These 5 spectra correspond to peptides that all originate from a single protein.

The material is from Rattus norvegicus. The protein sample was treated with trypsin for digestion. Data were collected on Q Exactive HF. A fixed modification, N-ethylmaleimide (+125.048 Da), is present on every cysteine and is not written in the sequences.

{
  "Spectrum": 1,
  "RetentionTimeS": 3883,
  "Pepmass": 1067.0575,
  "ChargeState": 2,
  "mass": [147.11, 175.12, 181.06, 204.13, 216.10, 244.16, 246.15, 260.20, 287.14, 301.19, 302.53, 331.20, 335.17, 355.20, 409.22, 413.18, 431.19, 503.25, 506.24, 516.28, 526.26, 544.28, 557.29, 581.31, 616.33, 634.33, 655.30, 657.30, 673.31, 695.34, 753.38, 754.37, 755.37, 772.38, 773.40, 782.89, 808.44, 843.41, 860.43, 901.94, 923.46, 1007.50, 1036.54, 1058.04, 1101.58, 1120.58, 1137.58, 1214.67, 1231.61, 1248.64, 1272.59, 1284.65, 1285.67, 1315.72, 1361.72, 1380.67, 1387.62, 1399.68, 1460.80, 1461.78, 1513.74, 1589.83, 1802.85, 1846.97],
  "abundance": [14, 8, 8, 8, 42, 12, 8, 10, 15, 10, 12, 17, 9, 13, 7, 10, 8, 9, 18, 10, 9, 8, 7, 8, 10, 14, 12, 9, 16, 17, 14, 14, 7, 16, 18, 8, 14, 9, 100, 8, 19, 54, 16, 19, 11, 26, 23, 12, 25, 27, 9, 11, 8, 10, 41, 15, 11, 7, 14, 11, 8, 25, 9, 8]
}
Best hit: SQASGIEVIQLFPEKGNMGK
Conf.: confident, 99%
Assigned peaks: 860.43 = y8, 1007.50 = y9, 216.10 = b2, 1361.72 = y12, 1248.64 = y11, 1120.58 = y10, 1231.61 = y11-NH3, 1589.83 = y14, 1058.04 = precursor-H2O++, 506.24 = y5, 673.31 = b7, 772.38 = b8, 287.14 = b3, 634.33 = y6, 754.37 = b8-H2O, 1460.80 = y13, 147.11 = y1, 355.20 = PEK internal, 655.30 = b7-H2O, 516.28 = a6, 413.18 = b5-H2O, 335.17 = y3, 657.30 = PEKGNM internal, 843.41 = y8-NH3, 526.26 = b6-H2O, 1846.97 = y17, 544.28 = b6, 431.19 = b5, 204.13 = y2
Apparently also in the isolation window: SQEQM(+15.99)DNFTLDINTAYAR, charge 2, m/z 1066.98; its peaks: 175.12 = y1, 246.15 = y2, 409.22 = y3, 695.34 = y6, 923.46 = y8, 1036.54 = y9

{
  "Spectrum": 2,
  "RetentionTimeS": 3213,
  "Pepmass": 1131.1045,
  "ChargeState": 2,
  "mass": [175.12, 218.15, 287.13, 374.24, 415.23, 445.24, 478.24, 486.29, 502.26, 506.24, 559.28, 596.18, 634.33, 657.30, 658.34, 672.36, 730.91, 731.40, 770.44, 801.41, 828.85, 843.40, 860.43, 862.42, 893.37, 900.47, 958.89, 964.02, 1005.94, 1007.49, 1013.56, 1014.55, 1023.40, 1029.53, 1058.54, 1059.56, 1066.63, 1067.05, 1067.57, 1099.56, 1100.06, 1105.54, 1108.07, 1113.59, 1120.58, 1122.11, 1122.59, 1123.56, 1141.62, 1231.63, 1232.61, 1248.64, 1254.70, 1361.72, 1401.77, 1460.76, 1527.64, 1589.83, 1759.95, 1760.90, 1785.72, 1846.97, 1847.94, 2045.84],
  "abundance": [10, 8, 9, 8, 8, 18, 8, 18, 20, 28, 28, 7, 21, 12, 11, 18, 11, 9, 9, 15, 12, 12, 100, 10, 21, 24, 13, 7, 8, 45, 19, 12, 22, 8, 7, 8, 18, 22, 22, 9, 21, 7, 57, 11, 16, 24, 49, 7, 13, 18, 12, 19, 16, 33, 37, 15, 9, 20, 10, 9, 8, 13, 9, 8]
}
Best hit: KSQASGIEVIQLFPEKGNMGK
Conf.: confident, 99%
Assigned peaks: 860.43 = y8, 1122.59 = precursor-NH3++, 1007.49 = y9, 1401.77 = b13, 1361.72 = y12, 506.24 = y5, 559.28 = b6, 900.47 = b9, 1122.11 = precursor-H2O++, 1067.05 = y20++, 634.33 = y6, 502.26 = b5, 1589.83 = y14, 1013.56 = b10, 1248.64 = y11, 672.36 = b7, 1231.63 = y11-NH3, 1254.70 = b12, 1120.58 = y10, 801.41 = b8, 1460.76 = y13, 1846.97 = y17, 1141.62 = b11, 657.30 = PEKGNM internal, 843.40 = y8-NH3, 730.91 = y13++, 1759.95 = y16, 287.13 = SQA internal, 415.23 = b4, 1029.53 = b19++, 964.02 = b18++, 1058.54 = y20-NH3++

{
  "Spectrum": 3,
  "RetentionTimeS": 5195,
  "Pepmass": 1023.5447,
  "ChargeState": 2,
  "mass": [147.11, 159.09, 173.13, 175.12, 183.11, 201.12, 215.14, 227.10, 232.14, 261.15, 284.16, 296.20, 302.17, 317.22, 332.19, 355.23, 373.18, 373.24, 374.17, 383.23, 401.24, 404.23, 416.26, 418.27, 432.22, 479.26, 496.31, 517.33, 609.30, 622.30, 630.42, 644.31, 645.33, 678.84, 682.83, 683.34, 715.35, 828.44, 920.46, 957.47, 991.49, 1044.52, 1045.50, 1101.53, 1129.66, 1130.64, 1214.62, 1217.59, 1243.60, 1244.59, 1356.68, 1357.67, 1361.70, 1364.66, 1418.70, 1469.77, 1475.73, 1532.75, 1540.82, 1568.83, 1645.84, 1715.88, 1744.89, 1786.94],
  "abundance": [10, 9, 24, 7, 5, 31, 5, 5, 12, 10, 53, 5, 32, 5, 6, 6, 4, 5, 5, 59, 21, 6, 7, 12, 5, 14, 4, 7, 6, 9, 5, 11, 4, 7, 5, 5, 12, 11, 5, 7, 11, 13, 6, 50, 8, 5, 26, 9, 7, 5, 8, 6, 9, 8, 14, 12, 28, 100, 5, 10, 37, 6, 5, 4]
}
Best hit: SITVIGGGFLGSELACALGR
Conf.: probable, 90%
Assigned peaks: 1532.75 = y15, 383.23 = b4-H2O, 284.16 = b3-H2O, 1101.53 = y10, 1645.84 = y16, 302.17 = b3, 201.12 = b2, 1475.73 = y14, 1214.62 = y11, 173.13 = a2, 401.24 = b4, 1418.70 = y13, 1044.52 = y9, 715.35 = y6, 232.14 = y2, 828.44 = y7, 644.31 = y5, 1361.70 = y12, 175.12 = y1, 416.26 = y4, 957.47 = y8, 183.11 = b2-H2O, 215.14 = IT internal, 373.24 = a4, 1744.89 = y17, 496.31 = b5-H2O

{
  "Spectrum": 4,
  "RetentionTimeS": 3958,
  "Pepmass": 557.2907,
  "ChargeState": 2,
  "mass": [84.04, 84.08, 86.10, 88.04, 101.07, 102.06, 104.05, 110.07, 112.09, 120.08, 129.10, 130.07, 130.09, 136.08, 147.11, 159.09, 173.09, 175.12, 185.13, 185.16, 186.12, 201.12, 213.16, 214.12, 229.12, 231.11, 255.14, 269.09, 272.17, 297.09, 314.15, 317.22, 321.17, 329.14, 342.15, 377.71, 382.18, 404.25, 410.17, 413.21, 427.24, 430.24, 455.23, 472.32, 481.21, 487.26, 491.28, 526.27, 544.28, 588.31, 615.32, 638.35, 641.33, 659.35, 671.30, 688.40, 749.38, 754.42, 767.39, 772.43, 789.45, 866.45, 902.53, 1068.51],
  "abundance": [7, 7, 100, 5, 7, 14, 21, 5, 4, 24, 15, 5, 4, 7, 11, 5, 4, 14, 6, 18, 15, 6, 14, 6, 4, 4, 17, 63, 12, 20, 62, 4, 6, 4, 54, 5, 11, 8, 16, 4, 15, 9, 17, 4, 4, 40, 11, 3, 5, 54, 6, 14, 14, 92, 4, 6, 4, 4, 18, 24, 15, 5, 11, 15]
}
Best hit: CLIATGGTPR
Conf.: confident, 99%
Assigned peaks: 86.10 = L/I immonium, 659.35 = y7, 314.15 = a2, 588.31 = y6, 342.15 = b2, 487.26 = y5, 772.43 = y8, 255.14 = y2-NH3, 455.23 = b3, 427.24 = a3, 175.12 = y1, 641.33 = y7-H2O, 272.17 = y2, 430.24 = y4, 185.13 = IA internal, 321.17 = y7-H2O++, 377.71 = y8-H2O++, 754.42 = y8-H2O, 173.09 = AT internal, 413.21 = y4-NH3, 112.09 = R-NH3 immonium, 526.27 = b4
Apparently also in the isolation window: NVQAEEMVEFSSGLK, charge 3, m/z 556.60; its peaks: 147.11 = y1, 214.12 = b2, 317.22 = y3, 404.25 = y4, 491.28 = y5, 638.35 = y6, 671.30 = b6, 767.39 = y7

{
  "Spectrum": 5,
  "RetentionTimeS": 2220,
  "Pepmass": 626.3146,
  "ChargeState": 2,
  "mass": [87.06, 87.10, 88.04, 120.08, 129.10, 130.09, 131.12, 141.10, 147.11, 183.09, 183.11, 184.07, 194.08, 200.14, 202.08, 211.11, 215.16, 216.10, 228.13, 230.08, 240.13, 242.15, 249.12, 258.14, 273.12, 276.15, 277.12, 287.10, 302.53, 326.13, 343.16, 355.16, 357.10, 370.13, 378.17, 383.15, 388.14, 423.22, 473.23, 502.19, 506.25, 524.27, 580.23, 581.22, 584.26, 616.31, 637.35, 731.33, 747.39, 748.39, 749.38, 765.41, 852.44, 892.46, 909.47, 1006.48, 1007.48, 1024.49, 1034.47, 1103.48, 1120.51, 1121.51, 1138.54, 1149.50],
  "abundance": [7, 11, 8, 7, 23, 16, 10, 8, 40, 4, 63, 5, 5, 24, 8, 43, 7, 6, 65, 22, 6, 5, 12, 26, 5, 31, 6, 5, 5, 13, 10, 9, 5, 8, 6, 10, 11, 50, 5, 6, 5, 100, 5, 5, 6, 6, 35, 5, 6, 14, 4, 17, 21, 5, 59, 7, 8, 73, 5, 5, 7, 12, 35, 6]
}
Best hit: LNDGSQITFEK
Conf.: confident, 99%
Assigned peaks: 524.27 = y4, 1024.49 = y9, 228.13 = b2, 909.47 = y8, 423.22 = y3, 211.11 = b2-NH3, 147.11 = y1, 1138.54 = y10, 637.35 = y5, 276.15 = y2, 258.14 = y2-H2O, 200.14 = a2, 129.10 = y1-H2O, 230.08 = ND internal, 852.44 = y7, 765.41 = y6, 130.09 = y1-NH3, 748.39 = y6-NH3, 326.13 = b3-NH3, 1121.51 = y10-NH3, 249.12 = TF internal, 388.14 = DGSQ internal, 343.16 = b3, 383.15 = b4-NH3, 88.04 = D immonium, 1007.48 = y9-H2O isotope, 202.08 = ND-CO internal, 120.08 = F immonium, 1006.48 = y9-H2O, 87.06 = N immonium, 216.10 = SQ internal, 277.12 = FE internal, 378.17 = TFE internal, 242.15 = QI internal, 287.10 = NDG internal, 273.12 = GSQ internal

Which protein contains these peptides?
Apoptosis-inducing factor 1, mitochondrial (Aifm1, Q9JM53).

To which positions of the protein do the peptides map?
LNDGSQITFEK (244-254), CLIATGGTPR (255-264), SITVIGGGFLGSELACALGR (301-320), KSQASGIEVIQLFPEKGNMGK (321-341), SQASGIEVIQLFPEKGNMGK (322-341).

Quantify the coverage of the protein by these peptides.
Out of 612 residues, 62; that is 10%.